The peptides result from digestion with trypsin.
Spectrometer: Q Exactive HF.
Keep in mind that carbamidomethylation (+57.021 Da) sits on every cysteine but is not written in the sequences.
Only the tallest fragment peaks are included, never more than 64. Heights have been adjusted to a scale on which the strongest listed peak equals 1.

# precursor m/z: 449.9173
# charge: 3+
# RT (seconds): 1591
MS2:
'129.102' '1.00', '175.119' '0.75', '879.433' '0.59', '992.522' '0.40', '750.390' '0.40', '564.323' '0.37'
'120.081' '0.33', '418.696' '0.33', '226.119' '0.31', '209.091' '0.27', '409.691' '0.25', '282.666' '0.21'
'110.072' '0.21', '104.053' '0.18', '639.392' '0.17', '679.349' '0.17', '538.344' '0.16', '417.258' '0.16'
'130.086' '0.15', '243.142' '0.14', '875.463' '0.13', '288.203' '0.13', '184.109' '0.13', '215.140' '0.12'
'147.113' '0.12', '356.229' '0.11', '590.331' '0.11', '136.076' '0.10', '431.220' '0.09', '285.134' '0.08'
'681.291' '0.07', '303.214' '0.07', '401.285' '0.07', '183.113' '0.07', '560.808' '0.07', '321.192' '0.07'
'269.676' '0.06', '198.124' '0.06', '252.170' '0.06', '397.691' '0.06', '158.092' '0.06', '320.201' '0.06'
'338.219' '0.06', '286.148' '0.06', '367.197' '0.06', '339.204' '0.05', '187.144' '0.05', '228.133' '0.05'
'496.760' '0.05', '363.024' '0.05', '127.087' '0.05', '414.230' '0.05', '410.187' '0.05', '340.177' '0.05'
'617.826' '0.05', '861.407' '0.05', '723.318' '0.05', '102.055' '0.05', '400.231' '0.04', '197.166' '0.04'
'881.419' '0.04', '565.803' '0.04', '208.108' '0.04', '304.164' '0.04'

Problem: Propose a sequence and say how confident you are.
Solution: INKLEADFNKR
Confidence: 0.99

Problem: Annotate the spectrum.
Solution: 102.055 = Imm-E; 120.081 = Imm-F; 158.092 = y1-NH3+; 175.119 = y1+; 228.133 = b2+; 282.666 = y4++; 303.214 = y2+; 338.219 = b3-H2O+; 339.204 = b3-NH3+; 340.177 = y5++; 356.229 = b3+; 400.231 = y3-NH3+; 417.258 = y3+; 431.220 = y7-H2O++; 496.760 = y8++; 560.808 = y9++; 564.323 = y4+; 617.826 = y10++; 679.349 = y5+; 750.390 = y6+; 861.407 = y7-H2O+; 879.433 = y7+; 992.522 = y8+

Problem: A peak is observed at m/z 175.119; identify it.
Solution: Assignment for m/z 175.119: y1+, i.e. the last residue (R), charge 1+.

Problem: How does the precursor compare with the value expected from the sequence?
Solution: That is an error of -0.4 ppm, since the calculated m/z is 449.9175.

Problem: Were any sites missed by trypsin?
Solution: Missed after K3 and K10; count 2.

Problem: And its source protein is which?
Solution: C-type lectin domain-containing protein (DPMN_100975, A0A9D4LGP6), residues 334 to 344.